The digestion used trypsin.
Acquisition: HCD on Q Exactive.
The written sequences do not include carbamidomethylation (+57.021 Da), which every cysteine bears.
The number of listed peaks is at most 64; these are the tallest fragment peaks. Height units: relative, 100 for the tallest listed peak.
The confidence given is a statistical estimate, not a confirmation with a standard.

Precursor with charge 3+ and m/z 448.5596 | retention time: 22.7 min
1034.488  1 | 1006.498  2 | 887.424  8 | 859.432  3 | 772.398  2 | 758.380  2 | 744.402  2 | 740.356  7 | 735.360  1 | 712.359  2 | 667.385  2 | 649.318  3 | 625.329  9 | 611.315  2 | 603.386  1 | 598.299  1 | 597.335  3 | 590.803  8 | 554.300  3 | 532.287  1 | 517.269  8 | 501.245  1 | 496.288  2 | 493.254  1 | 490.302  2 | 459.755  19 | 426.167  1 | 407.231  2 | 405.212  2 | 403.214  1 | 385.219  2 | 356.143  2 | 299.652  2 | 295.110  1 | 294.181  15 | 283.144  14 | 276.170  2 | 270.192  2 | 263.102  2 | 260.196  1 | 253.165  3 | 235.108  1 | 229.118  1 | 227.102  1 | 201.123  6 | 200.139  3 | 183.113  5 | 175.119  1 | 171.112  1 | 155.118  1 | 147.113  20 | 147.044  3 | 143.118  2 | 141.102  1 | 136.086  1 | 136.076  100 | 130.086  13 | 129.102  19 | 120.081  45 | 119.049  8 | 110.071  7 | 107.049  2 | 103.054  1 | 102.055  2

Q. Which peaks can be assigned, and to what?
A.
| m/z | ion |
|---|---|
| 136.076 | immonium Y |
| 120.081 | immonium F |
| 147.113 | y1 |
| 459.755 | y7++ |
| 129.102 | y1-H2O |
| 294.181 | y2 |
| 283.144 | a2 |
| 130.086 | y1-NH3 |
| 517.269 | y8++ |
| 590.803 | y9++ |
| 201.123 | internal DI-CO |
| 649.318 | y5 |
| 102.055 | immonium E |
| 496.288 | internal IRPE |
| 356.143 | internal PEE |
| 270.192 | internal IR |
| 276.170 | y2-H2O |
| 385.219 | internal DIR |
| 263.102 | internal FD |
| 405.212 | y3-H2O |
| 229.118 | internal DI |
| 532.287 | internal FDIR |
| 426.167 | b3 |
| 403.214 | y6++ |
| 235.108 | internal FD-CO |
| 227.102 | internal PE |

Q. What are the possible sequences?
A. YFDIRPEEFK, 99%

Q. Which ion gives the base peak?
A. m/z 136.076 represents immonium Y, namely the immonium ion of tyrosine.

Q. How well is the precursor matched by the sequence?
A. The computed m/z is 448.5592; the error is therefore +0.9 ppm.